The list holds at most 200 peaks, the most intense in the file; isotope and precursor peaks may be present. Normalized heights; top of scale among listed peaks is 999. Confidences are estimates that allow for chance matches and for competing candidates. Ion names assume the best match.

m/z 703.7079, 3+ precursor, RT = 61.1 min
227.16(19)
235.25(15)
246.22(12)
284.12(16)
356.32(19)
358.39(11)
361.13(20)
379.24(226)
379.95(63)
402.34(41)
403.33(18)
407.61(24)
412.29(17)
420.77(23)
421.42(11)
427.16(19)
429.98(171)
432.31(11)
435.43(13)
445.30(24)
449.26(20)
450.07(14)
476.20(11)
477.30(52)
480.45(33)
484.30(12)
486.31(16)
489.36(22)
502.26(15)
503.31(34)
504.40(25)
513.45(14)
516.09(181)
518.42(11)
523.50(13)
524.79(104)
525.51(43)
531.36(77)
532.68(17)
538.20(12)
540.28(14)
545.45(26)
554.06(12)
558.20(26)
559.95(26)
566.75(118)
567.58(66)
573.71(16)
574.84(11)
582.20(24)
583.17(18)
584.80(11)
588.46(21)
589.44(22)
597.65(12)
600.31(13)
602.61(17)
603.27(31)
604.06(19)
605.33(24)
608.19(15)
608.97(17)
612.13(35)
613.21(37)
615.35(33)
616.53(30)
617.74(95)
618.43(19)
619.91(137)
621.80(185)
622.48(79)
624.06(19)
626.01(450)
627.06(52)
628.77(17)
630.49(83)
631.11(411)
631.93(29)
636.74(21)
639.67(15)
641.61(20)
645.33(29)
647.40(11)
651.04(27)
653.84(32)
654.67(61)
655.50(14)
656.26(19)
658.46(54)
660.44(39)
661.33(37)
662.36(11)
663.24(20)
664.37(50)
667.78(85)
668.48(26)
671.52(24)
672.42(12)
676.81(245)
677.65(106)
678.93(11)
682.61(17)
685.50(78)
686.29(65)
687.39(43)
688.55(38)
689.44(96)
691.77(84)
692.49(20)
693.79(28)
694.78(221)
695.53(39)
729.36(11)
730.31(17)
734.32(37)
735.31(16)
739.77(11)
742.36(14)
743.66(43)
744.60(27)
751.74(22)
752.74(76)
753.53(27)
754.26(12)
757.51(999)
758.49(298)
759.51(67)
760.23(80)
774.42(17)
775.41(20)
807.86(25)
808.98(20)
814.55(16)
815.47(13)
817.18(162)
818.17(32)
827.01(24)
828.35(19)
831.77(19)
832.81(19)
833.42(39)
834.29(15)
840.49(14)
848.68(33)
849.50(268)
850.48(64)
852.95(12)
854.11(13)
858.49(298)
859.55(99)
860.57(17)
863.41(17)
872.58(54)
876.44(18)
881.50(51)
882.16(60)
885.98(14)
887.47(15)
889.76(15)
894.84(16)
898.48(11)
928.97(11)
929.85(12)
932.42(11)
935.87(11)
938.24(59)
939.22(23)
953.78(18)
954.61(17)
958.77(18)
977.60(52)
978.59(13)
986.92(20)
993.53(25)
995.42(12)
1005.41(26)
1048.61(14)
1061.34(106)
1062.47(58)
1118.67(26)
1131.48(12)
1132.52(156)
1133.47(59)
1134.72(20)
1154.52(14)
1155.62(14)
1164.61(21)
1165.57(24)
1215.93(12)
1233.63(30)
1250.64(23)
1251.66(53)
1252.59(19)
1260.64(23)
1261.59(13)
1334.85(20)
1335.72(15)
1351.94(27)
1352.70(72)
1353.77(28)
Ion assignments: no assignments
Proposed peptide: none found
Precursor neutral mass: 2108.102 Da

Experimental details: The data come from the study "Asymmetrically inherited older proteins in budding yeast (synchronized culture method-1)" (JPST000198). organism=Saccharomyces cerevisiae. The study looks for older proteins that are asymmetrically kept by budding yeast mother cells during division. Cells were synchronized in G1 with alpha-factor mating pheromone, then grown through one cycle while newly made proteins were labelled with a stable isotope amino acid. Mother and daughter cells were then separated and analysed in three datasets, each split into fractions. Experimental condition: material: daughter cells; treatment: alpha-factor synchronization; time: one cell cycle after G1 release; fraction: fraction 3. Peptides were produced with trypsin as the protease. Spectra were acquired on LTQ Orbitrap. The fragment scans are low resolution (about ±0.5 m/z).